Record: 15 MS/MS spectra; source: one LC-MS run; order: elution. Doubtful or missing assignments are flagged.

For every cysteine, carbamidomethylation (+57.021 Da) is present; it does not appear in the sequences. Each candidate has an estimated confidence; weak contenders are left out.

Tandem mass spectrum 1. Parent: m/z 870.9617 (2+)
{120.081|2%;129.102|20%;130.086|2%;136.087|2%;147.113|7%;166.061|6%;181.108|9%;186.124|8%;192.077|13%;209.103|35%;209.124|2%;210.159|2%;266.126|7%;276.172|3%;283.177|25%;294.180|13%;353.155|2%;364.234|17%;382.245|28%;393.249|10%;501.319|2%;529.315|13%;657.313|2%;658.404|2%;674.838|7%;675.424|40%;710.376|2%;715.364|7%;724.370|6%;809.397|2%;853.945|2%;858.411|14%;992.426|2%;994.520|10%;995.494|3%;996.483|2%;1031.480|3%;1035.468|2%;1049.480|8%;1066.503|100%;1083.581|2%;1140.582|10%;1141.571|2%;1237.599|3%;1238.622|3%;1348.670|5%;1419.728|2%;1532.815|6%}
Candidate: unassigned

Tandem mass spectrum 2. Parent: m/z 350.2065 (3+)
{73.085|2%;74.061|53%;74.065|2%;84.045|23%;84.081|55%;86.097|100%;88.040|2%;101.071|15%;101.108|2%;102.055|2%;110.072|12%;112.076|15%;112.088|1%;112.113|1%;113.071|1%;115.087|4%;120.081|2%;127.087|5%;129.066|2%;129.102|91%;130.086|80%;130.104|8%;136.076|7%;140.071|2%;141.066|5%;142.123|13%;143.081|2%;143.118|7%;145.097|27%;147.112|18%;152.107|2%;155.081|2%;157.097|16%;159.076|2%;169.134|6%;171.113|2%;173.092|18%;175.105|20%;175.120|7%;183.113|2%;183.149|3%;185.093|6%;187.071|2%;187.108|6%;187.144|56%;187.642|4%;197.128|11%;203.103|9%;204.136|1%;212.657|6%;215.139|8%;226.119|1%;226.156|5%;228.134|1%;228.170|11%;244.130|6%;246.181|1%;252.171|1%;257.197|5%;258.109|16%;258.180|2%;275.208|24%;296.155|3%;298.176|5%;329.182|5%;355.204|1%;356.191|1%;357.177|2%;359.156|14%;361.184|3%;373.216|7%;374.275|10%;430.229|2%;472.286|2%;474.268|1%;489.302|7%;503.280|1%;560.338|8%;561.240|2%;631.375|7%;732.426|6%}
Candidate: TTITAADVKK picked at isotope +1
Confidence: 99%
Modifications: none
Chemical formula: C45H82N12O16
Monoisotopic mass: 1046.5972 Da
Intensity explained: 62%
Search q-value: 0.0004
Order not fixed by the main ion series: none
Fragment matches: 74.061 y1²⁺, 84.081 Imm-K-NH3, 86.097 Imm-L/I, 88.040 Imm-D, 101.108 Imm-K, 129.102 y1-H2O, 130.086 y1-NH3, 130.104 y1-H2O 13C, 147.112 y1, 175.105 a2, 185.093 b2-H2O, 187.642 y3²⁺, 203.103 b2, 226.119 int(TAA-H2O), 244.130 int(TAA), 257.197 y2-H2O, 258.109 int(AAD), 258.180 y2-NH3, 275.208 y2, 298.176 b3-H2O, 357.177 int(AADV), 359.156 int(TAAD), 374.275 y3, 489.302 y4, 560.338 y5, 631.375 y6, 732.426 y7

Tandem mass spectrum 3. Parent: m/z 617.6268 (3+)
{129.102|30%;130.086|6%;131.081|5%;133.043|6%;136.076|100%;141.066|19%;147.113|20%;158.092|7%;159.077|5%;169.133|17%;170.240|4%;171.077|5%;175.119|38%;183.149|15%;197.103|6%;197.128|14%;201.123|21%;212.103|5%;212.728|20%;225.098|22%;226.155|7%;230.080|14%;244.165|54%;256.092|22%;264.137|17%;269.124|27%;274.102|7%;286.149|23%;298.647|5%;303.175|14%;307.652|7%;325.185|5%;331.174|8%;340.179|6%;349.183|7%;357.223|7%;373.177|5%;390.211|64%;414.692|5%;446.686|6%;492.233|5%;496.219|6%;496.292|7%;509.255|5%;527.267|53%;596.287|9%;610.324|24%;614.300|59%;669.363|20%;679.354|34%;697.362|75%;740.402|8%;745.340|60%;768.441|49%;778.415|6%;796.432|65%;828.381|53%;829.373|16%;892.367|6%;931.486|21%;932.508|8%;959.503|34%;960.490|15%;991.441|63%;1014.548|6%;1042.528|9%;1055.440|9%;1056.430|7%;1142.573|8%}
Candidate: no peptide assigned

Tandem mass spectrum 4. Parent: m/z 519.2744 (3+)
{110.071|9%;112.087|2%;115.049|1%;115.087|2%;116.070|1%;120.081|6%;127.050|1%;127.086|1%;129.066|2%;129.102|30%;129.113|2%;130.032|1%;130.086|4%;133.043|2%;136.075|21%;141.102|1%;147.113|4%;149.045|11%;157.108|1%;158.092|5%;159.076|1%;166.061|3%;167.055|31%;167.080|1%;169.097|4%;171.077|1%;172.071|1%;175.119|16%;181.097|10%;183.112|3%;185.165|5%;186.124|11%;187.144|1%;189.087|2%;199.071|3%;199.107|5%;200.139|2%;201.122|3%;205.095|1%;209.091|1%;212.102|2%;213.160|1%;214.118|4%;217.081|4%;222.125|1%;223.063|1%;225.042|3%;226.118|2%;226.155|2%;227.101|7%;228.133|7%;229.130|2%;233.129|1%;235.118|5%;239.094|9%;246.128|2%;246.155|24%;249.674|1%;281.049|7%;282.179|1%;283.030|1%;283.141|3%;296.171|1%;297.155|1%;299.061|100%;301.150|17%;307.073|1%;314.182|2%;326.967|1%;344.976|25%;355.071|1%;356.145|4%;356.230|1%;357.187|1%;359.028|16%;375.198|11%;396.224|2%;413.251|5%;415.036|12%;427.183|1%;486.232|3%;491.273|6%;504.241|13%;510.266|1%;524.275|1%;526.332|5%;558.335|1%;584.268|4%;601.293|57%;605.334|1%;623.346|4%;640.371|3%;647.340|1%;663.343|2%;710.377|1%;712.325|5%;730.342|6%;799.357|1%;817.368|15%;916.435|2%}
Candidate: no peptide assigned

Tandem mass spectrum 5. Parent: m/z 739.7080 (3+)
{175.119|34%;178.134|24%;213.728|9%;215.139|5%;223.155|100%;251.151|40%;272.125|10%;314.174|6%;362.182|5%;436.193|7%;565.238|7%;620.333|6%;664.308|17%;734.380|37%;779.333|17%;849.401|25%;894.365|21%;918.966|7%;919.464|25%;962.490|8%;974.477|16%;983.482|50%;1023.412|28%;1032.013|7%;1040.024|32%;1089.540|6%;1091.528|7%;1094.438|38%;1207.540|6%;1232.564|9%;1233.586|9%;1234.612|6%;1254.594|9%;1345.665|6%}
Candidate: HIEGNRFSIAEIDNSKTER picked at isotope +1
Confidence: 99%
Modifications: none
Chemical formula: C93H150N30O33
Monoisotopic mass: 2215.0982 Da
Intensity explained: 62%
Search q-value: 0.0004
Order not fixed by the main ion series: G4-A10, S15-E18
Fragment matches: 175.119 y1, 223.155 a2, 251.151 b2, 362.182 b3-H2O, 620.333 y5, 734.380 y6, 849.401 y7, 918.966 y16²⁺, 919.464 y16²⁺ 13C, 962.490 y8, 974.477 y17-H2O²⁺, 983.482 y17²⁺, 1040.024 y18²⁺, 1091.528 y9, 1345.665 y12-NH3

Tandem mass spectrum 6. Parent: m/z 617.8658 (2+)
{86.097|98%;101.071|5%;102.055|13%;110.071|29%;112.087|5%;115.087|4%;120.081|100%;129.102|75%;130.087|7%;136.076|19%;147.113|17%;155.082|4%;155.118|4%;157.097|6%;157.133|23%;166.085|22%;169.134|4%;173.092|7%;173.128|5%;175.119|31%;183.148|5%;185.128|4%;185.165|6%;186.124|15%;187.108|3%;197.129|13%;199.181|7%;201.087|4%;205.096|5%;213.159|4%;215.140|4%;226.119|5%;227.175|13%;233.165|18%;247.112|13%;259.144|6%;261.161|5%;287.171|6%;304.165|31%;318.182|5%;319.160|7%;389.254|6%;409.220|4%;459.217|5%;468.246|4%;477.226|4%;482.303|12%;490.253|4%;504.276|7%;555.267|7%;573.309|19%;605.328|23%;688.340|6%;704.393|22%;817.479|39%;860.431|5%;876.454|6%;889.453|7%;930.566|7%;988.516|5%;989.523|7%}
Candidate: VGFILVTGKGDK picked at isotope +1
Confidence: 99%
Modifications: none
Chemical formula: C57H96N14O16
Monoisotopic mass: 1232.7129 Da
Intensity explained: 61%
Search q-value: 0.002
Order not fixed by the main ion series: V1-G2, G8-K9, G10-D11
Fragment matches: 86.097 Imm-L/I, 120.081 Imm-F, 129.102 a2, 130.087 y1-NH3, 147.113 y1, 157.097 b2, 185.165 int(LV-CO), 186.124 int(GK), 199.181 int(IL-CO), 205.096 int(GF), 213.159 int(LV), 227.175 int(IL), 233.165 int(FI-CO), 261.161 int(FI), 287.171 int(TGK), 304.165 b3, 318.182 int(GFI), 319.160 y3, 504.276 y5, 605.328 y6, 704.393 y7, 817.479 y8, 930.566 y9

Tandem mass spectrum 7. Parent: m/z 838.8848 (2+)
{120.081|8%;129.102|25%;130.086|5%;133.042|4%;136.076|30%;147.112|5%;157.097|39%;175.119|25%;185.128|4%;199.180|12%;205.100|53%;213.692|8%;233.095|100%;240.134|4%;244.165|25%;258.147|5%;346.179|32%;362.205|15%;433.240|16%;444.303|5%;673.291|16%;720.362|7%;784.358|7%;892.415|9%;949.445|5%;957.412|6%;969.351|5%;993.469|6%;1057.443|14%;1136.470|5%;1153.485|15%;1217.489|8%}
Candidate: TMLLCTGDM[Oxidation]GFASQK picked at isotope +1
Confidence: 99%
Modifications: oxidation on M9
Chemical formula: C69H114N18O24S3
Monoisotopic mass: 1674.7416 Da
Intensity explained: 60%
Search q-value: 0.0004
Order not fixed by the main ion series: T1-M2, C5-D8, M9-F11, S13-Q14
Fragment matches: 120.081 Imm-F, 129.102 y1-H2O, 130.086 y1-NH3, 133.042 Imm-C(cam), 147.112 y1, 205.100 a2, 233.095 b2, 258.147 y2-NH3, 346.179 b3, 362.205 y3, 433.240 y4, 720.362 y7-CH4SO, 784.358 y7, 892.415 y9-CH4SO, 1153.485 y11-CH4SO, 1217.489 y11

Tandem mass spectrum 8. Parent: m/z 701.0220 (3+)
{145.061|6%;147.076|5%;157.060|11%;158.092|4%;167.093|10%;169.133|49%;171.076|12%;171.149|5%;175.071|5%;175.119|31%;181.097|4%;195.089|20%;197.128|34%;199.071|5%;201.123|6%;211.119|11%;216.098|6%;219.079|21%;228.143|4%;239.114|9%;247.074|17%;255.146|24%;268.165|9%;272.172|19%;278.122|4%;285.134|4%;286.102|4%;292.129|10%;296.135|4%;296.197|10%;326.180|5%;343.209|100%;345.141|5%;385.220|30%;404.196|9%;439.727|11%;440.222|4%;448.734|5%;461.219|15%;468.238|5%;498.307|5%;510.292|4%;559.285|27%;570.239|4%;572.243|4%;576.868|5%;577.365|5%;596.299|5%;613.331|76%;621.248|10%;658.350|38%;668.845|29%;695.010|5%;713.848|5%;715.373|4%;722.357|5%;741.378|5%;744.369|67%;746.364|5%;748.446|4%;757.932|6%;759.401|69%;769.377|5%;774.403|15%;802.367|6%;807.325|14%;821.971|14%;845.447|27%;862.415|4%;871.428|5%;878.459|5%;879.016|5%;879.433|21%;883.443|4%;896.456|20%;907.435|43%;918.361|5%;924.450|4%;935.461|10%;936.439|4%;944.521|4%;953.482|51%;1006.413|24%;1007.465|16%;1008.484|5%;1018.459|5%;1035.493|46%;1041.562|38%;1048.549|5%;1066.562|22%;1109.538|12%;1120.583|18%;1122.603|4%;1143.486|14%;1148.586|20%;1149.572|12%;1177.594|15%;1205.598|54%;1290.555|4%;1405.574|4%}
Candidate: not identified

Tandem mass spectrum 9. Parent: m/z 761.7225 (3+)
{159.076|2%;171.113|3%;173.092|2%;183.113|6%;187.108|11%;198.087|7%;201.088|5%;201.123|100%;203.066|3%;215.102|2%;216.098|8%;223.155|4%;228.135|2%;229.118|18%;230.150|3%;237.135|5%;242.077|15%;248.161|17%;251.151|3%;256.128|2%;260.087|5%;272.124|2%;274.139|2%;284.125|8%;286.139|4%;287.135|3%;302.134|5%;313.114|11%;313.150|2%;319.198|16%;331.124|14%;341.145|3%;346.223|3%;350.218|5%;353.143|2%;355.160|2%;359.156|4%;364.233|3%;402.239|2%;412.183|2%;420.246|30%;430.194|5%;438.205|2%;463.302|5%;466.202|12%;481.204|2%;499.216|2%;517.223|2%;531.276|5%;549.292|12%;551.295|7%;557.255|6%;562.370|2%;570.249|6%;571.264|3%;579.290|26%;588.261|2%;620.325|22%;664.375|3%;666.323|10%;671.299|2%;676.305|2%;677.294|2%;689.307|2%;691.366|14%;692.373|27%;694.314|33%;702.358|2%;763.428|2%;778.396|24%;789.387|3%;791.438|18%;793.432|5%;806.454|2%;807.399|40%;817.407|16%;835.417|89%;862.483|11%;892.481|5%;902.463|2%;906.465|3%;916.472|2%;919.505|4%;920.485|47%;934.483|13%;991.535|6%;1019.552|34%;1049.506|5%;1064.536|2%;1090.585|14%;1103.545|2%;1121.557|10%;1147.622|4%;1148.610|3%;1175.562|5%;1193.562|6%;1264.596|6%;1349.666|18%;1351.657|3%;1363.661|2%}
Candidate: DLGGDVHILVVGSDVGSAAETAAK picked at isotope +2
Confidence: 40%
Lower-ranked matches: anything else 60%
Fragment matches: 187.108 y4-NH3²⁺, 198.087 int(GSA-H2O), 201.123 a2, 216.098 int(GSA), 228.135 int(LGG), 229.118 b2, 242.077 int(GSD-H2O), 260.087 int(GSD), 272.124 int(GDV), 284.125 int(SDV-H2O), 286.139 b3, 287.135 int(GSAA), 302.134 int(SDV), 350.218 int(VHI), 359.156 int(VGSD), 364.233 int(HIL), 463.302 int(VHIL), 557.255 b6, 666.323 a7, 676.305 b7-H2O, 694.314 b7, 789.387 b8-H2O, 807.399 b8, 892.481 a9, 902.463 b9-H2O, 920.485 b9, 1019.552 b10

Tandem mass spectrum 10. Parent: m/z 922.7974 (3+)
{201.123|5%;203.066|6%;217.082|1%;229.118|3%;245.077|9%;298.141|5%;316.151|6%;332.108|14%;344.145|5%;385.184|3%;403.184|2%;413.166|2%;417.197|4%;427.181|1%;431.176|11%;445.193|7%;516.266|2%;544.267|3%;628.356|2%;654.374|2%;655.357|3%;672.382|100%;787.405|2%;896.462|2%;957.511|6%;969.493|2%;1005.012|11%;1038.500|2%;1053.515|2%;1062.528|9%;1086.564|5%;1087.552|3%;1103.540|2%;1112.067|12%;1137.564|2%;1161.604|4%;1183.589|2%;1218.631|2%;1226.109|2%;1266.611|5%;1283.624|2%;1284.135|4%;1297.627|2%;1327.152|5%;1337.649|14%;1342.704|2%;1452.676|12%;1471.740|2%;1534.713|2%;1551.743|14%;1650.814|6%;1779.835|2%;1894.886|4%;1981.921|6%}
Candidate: ISDEVVDAFYREGAKEGLDPWSIR[Methyl]
Confidence: 80%
Lower-ranked matches: anything else 20%
Fragment matches: 201.123 b2, 203.066 int(SD), 217.082 int(DE-CO), 229.118 int(EV), 245.077 int(DE), 298.141 b3-H2O, 316.151 b3, 332.108 int(SDE), 344.145 int(DEV), 417.197 a4, 427.181 b4-H2O, 431.176 int(SDEV), 445.193 b4, 516.266 a5, 544.267 b5, 654.374 y5-H2O, 655.357 y5-NH3, 672.382 y5, 787.405 y6, 957.511 y8, 969.493 y16²⁺, 1005.012 y17²⁺, 1053.515 y18-H2O²⁺, 1062.528 y18²⁺, 1086.564 y9, 1103.540 y19-NH3²⁺, 1112.067 y19²⁺, 1161.604 y20²⁺, 1226.109 y21²⁺, 1283.624 y22²⁺, 1284.135 y22²⁺ 13C, 1327.152 y23²⁺, 1342.704 y12, 1471.740 y13, 1534.713 b14-H2O

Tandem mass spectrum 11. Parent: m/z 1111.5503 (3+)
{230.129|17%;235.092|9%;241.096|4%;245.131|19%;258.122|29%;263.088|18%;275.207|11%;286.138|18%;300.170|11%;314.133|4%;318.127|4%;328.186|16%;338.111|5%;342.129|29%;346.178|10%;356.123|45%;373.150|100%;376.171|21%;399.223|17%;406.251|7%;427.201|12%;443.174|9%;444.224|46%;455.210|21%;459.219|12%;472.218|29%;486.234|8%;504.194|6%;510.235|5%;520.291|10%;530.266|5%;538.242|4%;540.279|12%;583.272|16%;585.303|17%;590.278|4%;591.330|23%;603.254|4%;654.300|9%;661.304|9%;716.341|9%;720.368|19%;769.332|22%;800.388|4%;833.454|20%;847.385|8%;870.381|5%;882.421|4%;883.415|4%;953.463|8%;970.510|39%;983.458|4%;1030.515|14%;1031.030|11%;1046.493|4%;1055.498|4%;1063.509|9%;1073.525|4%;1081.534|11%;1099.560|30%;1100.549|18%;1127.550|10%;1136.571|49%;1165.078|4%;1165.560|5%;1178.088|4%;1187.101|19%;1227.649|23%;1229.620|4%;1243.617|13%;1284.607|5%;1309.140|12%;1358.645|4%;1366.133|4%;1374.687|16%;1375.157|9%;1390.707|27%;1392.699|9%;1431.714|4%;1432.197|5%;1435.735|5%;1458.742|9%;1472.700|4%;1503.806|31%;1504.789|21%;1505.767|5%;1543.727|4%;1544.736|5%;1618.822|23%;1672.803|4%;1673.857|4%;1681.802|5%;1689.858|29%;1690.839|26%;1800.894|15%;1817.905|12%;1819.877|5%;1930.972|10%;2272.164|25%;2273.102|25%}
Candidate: WADVIMMLTPDELQADIYKEQ[Ammonia-loss]LEPNMKK
Confidence: 65%
Lower-ranked matches: WADVIMMLTPDELQADIYKEQLEPN[Ammonia-loss]MKK 10%; anything else 25%
The site of the modification is ambiguous.
Fragment matches, taking the likeliest candidate: 230.129 a2, 235.092 int(MM-CO), 245.131 int(IM), 258.122 b2, 263.088 int(MM), 275.207 y2, 286.138 int(ADV), 314.133 int(TPD), 328.186 int(DVI), 342.129 int(PDE), 346.178 int(MLT), 373.150 b3, 376.171 int(IMM), 399.223 int(ADVI), 406.251 y3, 443.174 int(TPDE), 444.224 a4, 455.210 int(PDEL), 472.218 b4, 520.291 y4, 583.272 int(PDELQ), 585.303 b5, 716.341 b6, 847.385 b7, 953.463 y8-NH3, 970.510 y8, 1030.515 y17²⁺, 1081.534 y9-H2O, 1099.560 y9, 1127.550 y19-H2O²⁺, 1136.571 y19²⁺, 1178.088 y20-H2O²⁺, 1187.101 y20²⁺, 1227.649 y10, 1243.617 y21²⁺, 1309.140 y22²⁺, 1358.645 b23²⁺, 1366.133 y23-NH3²⁺, 1374.687 y23²⁺, 1390.707 y11, 1503.806 y12, 1618.822 y13, 1672.803 y14-NH3, 1689.858 y14, 1800.894 y15-NH3, 1817.905 y15, 1930.972 y16

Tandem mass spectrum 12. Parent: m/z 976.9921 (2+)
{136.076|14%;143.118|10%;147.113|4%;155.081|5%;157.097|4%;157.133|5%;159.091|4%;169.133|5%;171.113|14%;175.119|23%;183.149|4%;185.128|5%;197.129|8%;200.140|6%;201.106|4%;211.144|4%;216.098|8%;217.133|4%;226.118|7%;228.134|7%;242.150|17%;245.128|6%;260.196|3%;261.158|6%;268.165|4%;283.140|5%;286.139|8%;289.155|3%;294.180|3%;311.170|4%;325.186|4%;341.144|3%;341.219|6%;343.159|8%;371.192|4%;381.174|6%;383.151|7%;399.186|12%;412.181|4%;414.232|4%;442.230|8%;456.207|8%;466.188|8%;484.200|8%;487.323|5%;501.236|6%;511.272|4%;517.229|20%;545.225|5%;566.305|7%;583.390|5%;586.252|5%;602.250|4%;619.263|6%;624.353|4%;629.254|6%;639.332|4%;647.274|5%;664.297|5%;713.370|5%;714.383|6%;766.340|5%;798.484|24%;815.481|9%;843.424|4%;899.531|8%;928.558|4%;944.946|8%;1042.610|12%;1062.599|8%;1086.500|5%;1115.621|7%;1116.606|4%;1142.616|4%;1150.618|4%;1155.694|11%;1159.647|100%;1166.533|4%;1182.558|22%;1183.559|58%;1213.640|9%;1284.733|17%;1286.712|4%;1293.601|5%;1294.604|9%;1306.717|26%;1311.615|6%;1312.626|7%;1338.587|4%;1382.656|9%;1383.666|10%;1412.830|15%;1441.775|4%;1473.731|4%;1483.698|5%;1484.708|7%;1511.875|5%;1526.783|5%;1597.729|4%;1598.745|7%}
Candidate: no confident match

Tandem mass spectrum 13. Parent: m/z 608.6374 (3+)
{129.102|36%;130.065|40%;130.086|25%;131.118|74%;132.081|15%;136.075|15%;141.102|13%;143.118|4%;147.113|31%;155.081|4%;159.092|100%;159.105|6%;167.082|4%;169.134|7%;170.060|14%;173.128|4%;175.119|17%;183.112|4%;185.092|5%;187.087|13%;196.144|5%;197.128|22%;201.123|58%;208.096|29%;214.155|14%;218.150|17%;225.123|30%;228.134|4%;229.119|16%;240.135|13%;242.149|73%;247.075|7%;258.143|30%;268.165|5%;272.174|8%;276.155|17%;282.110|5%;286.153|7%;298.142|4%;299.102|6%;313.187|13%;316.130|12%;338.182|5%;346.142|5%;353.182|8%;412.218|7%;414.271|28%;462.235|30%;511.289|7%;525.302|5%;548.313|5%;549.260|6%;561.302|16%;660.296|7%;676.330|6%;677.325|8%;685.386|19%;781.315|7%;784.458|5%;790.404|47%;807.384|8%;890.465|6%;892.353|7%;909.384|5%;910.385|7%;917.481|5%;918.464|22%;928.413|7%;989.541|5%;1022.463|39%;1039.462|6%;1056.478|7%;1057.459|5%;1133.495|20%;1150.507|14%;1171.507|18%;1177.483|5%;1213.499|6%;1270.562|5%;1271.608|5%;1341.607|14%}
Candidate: LQLQAVDQVMDVWEK, carrying a sodium ion in place of a proton (+21.982 Da) at an undetermined site
Confidence: 90%
Fragment matches: 129.102 y1-H2O, 130.086 y1-NH3, 147.113 y1, 159.092 Imm-W, 214.155 a2, 225.123 b2-NH3, 242.149 b2, 258.143 y2-H2O, 276.155 y2, 313.187 int(LQA), 346.142 int(VMD), 462.235 y3, 561.302 y4, 676.330 y5, 790.404 b7, 890.465 a8, 918.464 b8, 1171.507 y9, 1270.562 y10, 1341.607 y11

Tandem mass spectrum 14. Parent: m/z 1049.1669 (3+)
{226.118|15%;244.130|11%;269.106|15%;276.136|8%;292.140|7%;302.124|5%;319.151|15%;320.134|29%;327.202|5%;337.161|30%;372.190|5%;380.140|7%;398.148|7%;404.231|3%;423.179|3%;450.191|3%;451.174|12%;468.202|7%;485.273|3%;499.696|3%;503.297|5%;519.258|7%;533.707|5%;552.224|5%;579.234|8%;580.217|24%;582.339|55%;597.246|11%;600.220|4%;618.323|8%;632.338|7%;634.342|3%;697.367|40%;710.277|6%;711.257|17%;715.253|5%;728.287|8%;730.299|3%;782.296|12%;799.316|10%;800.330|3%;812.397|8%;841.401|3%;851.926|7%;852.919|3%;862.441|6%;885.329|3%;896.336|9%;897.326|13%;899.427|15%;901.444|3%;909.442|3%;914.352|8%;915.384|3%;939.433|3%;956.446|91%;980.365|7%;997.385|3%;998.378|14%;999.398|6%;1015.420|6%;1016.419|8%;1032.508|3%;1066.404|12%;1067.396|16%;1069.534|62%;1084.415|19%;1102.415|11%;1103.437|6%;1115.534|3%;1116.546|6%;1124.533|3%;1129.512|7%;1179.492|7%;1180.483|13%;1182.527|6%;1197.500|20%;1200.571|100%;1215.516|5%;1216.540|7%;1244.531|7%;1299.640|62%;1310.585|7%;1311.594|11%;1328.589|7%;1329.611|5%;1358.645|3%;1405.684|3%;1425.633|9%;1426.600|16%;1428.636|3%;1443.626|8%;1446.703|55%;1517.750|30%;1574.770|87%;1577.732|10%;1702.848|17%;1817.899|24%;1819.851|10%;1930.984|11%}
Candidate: unknown

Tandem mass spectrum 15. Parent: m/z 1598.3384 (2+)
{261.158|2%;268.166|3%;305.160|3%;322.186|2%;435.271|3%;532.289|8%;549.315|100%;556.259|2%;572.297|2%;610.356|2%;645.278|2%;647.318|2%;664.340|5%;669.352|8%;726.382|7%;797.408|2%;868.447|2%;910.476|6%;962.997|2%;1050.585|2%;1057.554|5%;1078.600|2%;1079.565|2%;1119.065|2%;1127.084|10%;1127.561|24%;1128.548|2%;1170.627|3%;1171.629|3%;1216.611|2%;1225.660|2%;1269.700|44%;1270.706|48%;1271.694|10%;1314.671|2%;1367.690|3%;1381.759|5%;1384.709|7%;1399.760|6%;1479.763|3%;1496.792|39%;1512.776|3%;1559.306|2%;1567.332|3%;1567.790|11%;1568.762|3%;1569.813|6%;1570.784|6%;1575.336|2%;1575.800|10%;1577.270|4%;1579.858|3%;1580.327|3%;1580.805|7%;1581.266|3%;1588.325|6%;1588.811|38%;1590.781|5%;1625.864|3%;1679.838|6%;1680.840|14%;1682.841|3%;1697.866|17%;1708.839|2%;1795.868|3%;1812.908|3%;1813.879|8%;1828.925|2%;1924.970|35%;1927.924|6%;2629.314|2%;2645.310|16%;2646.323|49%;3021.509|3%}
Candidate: VALSGLTVAEHFRDQGQDVLFFVDNIFR picked at isotope +2
Confidence: 99%
Modifications: none
Chemical formula: C146H221N39O42
Monoisotopic mass: 3192.6356 Da
Intensity explained: 75%
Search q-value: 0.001
Order not fixed by the main ion series: V1-E10, F22-V23, F27-R28
Fragment matches: 261.158 int(LF), 305.160 y2-NH3, 322.186 y2, 435.271 y3, 532.289 y4-NH3, 549.315 y4, 556.259 int(HFRD), 647.318 y5-NH3, 664.340 y5, 910.476 y7, 962.997 b18²⁺, 1057.554 y8, 1078.600 b11, 1127.084 y18²⁺, 1170.627 y9, 1171.629 y9 13C, 1225.660 b12, 1269.700 y10, 1270.706 y10 13C, 1314.671 b24-NH3²⁺, 1367.690 y11-NH3, 1381.759 b13, 1384.709 y11, 1479.763 b14-NH3, 1496.792 b14, 1512.776 y12, 1569.813 y13, 1588.325 prec-H2O²⁺, 1588.811 prec-NH3²⁺, 1679.838 y14-H2O, 1680.840 y14-NH3, 1697.866 y14, 1795.868 y15-NH3, 1812.908 y15, 1924.970 b18, 2645.310 b24, 2646.323 b24 13C

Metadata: The biological material was derived from Hyphomicrobium sp. MC8b. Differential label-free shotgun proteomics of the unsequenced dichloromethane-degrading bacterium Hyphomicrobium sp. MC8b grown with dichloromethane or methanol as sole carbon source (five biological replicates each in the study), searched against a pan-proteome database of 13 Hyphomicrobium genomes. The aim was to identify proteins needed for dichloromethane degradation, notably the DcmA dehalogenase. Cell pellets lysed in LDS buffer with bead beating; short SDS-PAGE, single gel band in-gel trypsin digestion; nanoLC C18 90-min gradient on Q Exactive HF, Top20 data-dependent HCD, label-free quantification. Recorded for this sample: strain: MC8b; material: cells; medium: mineral minimal medium; time: exponential phase; genome: PRJEB40967. Proteins were digested with trypsin. The experiment used Q Exactive HF as its mass spectrometer.